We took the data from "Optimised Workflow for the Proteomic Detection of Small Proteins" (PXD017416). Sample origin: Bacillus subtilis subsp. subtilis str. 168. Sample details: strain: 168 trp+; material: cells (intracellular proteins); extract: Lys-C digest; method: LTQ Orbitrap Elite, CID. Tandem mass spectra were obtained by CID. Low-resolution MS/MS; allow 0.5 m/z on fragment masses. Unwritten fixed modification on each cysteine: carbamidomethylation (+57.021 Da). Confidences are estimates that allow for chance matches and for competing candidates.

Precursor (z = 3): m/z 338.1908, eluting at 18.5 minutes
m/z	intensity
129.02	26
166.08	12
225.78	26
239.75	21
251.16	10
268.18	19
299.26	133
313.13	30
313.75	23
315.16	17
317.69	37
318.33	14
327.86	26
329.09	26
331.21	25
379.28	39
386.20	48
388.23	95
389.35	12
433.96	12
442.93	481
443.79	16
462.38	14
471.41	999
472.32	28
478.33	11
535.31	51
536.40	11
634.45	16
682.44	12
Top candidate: AGLHVFGPSK
Chance of being right: 0.99
Chemical formula: C47H73N13O12 | Theoretical neutral mass: 1011.5502 Da | Error: +0.4 ppm | Bond coverage: 7 of 9 | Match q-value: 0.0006 | Source protein: Phosphoribosylamine--glycine ligase (purD, P12039) | Location: 85-94 | Precursor neutral mass: 1011.551 Da | Stretches of unproven order: P8-K10
Fragment matches: [(239.75, "b5++"), (317.69, "y6++"), (331.21, "y3+"), (379.28, "b4+"), (386.20, "y7++"), (388.23, "y4+"), (389.35, "y4+ isotope"), (442.93, "y8++"), (471.41, "y9++"), (478.33, "b5+"), (535.31, "y5+"), (536.40, "y5+ isotope")]